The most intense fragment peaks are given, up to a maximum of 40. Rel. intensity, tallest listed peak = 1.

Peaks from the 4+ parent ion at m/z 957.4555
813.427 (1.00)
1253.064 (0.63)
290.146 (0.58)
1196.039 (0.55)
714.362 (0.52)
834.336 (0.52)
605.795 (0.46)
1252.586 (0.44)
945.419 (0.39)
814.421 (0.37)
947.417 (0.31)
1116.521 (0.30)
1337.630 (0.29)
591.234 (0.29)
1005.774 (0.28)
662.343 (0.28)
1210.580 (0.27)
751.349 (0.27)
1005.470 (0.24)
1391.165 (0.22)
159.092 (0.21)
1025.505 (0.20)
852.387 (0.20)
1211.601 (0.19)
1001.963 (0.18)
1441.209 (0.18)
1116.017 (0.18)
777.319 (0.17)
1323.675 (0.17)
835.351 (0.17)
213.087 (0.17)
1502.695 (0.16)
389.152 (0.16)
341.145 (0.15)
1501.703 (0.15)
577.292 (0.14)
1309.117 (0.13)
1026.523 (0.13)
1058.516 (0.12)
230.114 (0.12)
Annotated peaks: {"b7+": 813.427, "y2+": 290.146, "y20++": 1196.039, "b6+": 714.362, "y7+": 834.336, "b11++": 605.795, "y21++": 1252.586, "y16++": 945.419, "y8+": 947.417, "y19++ isotope": 1116.521, "y23++": 1337.630, "y5+": 591.234, "b12++": 662.343, "b11+": 1210.580, "y13++": 751.349, "y26+++": 1005.470, "b24++": 1391.165, "immonium W": 159.092, "b9+": 1025.505, "y15++": 852.387, "y17++": 1001.963, "y19++": 1116.017, "y6+": 777.319, "b12+": 1323.675, "internal PD": 213.087, "y13+ isotope": 1502.695, "internal LC[+57.0215]D": 389.152, "internal PDQ": 341.145, "y13+": 1501.703, "b10++": 577.292, "y22++": 1309.117, "y18++": 1058.516}
Candidates:
1. IMRPTDVPDQGLLC[+57.0215]DLLWSDPDKDVLGWGEN[+0.9840]DR: 0.98
Modifications: carbamidomethylation on C14 and deamidation on N31
Chemical formula: C166H256N44O56S2
Precursor error: -1.3 ppm
Bond coverage: 19 of 32
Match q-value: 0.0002
Neutral mass: 3825.793 Da
Stretches of unproven order: I1-D6, P8-D9, S19-D20, P21-D24, G29-N31, D32-R33

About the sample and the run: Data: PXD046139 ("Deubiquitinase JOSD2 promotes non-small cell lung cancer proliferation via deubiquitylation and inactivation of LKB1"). The sample comes from Homo sapiens. The peptides come from proteins digested with trypsin. Fragment spectra were generated by HCD and measured on Q Exactive Plus.